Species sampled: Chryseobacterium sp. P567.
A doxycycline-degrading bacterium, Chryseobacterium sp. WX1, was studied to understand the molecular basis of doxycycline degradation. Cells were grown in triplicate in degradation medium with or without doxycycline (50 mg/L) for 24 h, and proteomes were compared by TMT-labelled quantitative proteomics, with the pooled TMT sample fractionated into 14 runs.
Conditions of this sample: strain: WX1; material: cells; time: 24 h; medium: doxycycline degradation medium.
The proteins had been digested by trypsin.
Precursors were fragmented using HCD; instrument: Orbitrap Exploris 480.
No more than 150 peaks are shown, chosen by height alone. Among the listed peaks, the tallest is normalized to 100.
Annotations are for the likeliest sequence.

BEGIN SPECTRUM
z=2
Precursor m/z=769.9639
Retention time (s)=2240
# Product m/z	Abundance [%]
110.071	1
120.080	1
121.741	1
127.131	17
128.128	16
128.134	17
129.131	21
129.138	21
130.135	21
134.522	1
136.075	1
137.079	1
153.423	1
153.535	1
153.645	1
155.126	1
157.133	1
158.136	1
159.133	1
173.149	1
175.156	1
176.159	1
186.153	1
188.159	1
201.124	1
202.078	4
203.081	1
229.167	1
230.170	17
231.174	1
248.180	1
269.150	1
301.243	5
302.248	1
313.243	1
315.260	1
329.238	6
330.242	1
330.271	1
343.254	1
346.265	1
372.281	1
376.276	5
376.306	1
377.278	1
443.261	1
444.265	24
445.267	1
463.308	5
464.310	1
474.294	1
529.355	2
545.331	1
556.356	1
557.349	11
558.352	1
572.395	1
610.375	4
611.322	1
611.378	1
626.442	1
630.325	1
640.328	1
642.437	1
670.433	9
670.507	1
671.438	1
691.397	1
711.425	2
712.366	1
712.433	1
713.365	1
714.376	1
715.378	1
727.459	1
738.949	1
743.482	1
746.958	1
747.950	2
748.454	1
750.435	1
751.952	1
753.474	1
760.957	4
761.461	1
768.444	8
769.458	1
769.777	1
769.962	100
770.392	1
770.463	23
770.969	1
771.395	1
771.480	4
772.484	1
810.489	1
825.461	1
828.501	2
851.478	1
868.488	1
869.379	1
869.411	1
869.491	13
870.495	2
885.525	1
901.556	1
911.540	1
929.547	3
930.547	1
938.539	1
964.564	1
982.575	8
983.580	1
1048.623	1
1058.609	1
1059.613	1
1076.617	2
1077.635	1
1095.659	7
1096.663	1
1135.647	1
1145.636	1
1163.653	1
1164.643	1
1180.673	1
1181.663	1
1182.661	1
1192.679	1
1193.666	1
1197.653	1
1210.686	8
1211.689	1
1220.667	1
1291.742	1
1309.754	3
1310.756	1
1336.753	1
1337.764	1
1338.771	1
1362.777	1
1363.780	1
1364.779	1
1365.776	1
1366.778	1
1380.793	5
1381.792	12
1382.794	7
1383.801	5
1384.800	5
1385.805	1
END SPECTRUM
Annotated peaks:
y1	376.276
y2	463.308
y3	610.375
y4	711.425
y6	869.491
y7	982.575
y8	1095.659
y9	1210.686
b1	329.238
b2	444.265
b3	557.349
b4	670.433
b6	828.501
b7	929.547
b8	1076.617
b9	1163.653
y5-H2O	750.435
y6-H2O	851.478
y7-H2O	964.564
y9-H2O	1192.679
y9-NH3	1193.666
b5-H2O	753.474
b6-H2O	810.489
b7-H2O	911.540
b8-H2O	1058.609
b9-H2O	1145.636
a1	301.243
a3	529.355
a4	642.437
a7	901.556
a8	1048.623
a9	1135.647
p-H2O^2+	760.957
p^2+	769.962
F immonium	120.080
cleaved tag	230.170
tag reporter	127.131
tag reporter	128.128
tag reporter	128.134
tag reporter	129.131
tag reporter	129.138
tag reporter	130.135
cleaved tag iso1	231.174
a1 iso1	302.248
b1 iso1	330.242
y1 iso1	377.278
b2 iso1	445.267
y2 iso1	464.310
b3 iso1	558.352
y3 iso1	611.378
b4 iso1	671.438
y4 iso1	712.433
p-H2O^2+ iso1	761.461
p^2+ iso1	770.463
p^2+ iso2	770.969
y6 iso1	870.495
b7 iso1	930.547
y7 iso1	983.580
b8-H2O iso1	1059.613
y8 iso1	1096.663
y9 iso1	1211.689
Suggested sequence: [TMT6plex]-VDLITGTFSK[TMT6plex]
Probability: 90%
Lower-ranked matches: [TMT6plex]-VDIITGTFSK[TMT6plex] (10%)
The sequence fits with Ile and with Leu.
Mods: a TMT 6/10/11-plex tag on the N-terminus and a TMT 6/10/11-plex tag on K10; Formula: C65[13C]8H121N13[15N]2O20; Monoisotopic mass: 1537.9121 Da; Intensity explained: 81%; Backbone bonds with an ion: 8 of 9; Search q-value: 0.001; Neutral mass: 1537.913 Da; Stretches of unproven order: T5-G6